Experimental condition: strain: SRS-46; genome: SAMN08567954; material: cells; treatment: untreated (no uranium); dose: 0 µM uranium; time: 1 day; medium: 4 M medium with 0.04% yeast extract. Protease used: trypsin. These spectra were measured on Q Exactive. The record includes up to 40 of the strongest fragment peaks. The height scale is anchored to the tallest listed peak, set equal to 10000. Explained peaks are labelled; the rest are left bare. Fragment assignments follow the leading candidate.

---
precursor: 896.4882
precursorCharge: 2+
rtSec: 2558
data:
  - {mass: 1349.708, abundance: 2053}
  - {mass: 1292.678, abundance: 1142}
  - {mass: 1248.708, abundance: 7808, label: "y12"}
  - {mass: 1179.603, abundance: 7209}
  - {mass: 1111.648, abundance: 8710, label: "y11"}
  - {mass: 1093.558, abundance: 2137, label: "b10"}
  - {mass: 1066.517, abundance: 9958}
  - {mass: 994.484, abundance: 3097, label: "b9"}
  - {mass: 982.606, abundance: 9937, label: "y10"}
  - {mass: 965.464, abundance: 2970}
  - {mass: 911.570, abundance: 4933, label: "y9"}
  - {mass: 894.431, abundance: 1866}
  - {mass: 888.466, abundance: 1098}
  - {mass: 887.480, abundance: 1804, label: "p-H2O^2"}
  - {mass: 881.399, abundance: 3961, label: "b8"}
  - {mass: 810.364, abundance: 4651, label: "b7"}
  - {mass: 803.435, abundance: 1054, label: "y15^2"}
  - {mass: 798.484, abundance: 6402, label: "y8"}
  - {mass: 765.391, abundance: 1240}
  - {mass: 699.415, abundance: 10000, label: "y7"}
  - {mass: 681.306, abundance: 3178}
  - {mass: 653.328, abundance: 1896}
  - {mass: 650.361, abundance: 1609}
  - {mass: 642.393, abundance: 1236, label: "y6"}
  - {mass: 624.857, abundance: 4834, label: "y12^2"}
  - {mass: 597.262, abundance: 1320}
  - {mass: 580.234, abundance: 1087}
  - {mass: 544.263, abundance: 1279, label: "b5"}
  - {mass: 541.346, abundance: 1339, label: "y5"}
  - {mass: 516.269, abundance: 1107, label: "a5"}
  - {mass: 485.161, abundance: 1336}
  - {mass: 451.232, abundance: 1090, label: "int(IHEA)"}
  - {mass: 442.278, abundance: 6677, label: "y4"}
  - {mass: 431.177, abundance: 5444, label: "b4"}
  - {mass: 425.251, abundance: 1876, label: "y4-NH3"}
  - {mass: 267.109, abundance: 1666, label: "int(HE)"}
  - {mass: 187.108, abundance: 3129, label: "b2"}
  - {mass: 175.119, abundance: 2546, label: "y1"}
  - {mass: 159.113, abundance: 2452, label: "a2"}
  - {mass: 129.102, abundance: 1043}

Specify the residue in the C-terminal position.
R = arginine.

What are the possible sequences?
SVEDIHEALVGTVPGIR
Estimated probability: 99%
Apparently also in the isolation window: TGDGNGLITAEDLAQYR (2+, m/z 897.44): y5 at 650.361, y6 at 765.391, y7 at 894.431, y8 at 965.464, y9 at 1066.517, y10 at 1179.603, y11 at 1292.678, y12 at 1349.708